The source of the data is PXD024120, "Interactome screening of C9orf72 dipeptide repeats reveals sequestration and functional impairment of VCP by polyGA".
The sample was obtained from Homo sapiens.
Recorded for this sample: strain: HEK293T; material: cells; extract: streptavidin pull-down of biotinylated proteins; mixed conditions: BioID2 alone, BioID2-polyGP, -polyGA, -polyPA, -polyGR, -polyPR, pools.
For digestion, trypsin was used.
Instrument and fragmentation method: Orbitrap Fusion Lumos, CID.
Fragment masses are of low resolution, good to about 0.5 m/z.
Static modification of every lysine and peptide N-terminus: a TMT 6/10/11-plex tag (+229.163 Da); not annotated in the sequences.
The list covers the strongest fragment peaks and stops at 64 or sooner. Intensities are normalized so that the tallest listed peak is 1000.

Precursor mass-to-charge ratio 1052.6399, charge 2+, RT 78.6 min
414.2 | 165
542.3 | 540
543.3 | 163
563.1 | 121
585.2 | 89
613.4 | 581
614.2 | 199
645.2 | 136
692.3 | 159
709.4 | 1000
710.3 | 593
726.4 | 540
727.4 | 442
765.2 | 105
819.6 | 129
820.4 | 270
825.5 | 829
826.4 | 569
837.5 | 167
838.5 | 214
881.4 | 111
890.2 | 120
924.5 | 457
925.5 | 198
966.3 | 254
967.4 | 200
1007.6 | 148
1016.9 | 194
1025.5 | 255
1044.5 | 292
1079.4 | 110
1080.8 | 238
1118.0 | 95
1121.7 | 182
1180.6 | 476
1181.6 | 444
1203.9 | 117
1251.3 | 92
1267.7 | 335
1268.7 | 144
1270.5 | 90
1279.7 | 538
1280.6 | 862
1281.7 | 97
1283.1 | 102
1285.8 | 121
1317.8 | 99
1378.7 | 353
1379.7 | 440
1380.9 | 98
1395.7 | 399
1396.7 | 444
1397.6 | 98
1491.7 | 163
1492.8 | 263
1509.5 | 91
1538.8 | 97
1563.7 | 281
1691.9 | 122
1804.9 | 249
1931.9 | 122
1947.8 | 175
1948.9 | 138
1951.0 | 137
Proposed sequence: ALQALVVTLEQPPNLLR
How sure: confident
PTMs: only the fixed ones; Formula: C93[13C]4H167N24[15N]O26; Precursor mass error: +1.6 ppm; Backbone bonds with an ion: 11 of 16; Taxon: Homo sapiens; Precursor neutral mass: 2103.265 Da; Specificity: one end was not made by the enzyme; Residues the ladder does not order: A1-L2, P13-R17
Annotated peaks: b2 = 414.2, b3 = 542.3, b3 13C = 543.3, a4 = 585.2, b4 = 613.4, b4 13C = 614.2, y6-NH3 = 692.3, y6 = 709.4, y6 13C = 710.3, b5 = 726.4, y7-NH3 = 820.4, b6 = 825.5, b6 13C = 826.4, y7 = 837.5, b7 = 924.5, b7 13C = 925.5, y8 = 966.3, y8 13C = 967.4, b8-H2O = 1007.6, b8 = 1025.5, precursor-NH3²⁺ = 1044.5, y9 = 1079.4, b9-NH3 = 1121.7, y10 = 1180.6, y10 13C = 1181.6, b10 = 1267.7, b10 13C = 1268.7, y11 = 1279.7, y12 = 1378.7, b11 = 1395.7, y13 = 1491.7, b12 = 1492.8